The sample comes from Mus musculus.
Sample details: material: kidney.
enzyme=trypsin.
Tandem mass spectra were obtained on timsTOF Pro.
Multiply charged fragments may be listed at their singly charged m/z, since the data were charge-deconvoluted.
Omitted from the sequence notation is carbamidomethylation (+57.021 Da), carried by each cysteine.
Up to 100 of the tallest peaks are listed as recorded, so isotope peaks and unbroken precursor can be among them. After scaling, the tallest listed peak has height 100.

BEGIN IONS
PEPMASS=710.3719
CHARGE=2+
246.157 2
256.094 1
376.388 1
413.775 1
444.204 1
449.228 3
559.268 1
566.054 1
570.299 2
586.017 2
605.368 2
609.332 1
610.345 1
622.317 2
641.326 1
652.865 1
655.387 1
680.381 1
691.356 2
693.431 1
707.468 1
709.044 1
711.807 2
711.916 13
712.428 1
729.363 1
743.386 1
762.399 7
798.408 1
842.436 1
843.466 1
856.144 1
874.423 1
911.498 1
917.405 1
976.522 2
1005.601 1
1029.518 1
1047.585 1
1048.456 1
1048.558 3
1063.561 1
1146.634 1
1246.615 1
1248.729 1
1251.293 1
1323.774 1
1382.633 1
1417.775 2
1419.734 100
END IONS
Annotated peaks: b3-H2O+ = 256.094, b5+ = 444.204, y3+ = 449.228, y10++ = 609.332, b6-NH3+ = 641.326, y11++ = 652.865, y5+ = 691.356, b7+ = 729.363, y6+ = 762.399, y7+ = 976.522, y9+ = 1146.634
Top hit: DSAVAK(+86.04)ALEHHR, probability 40%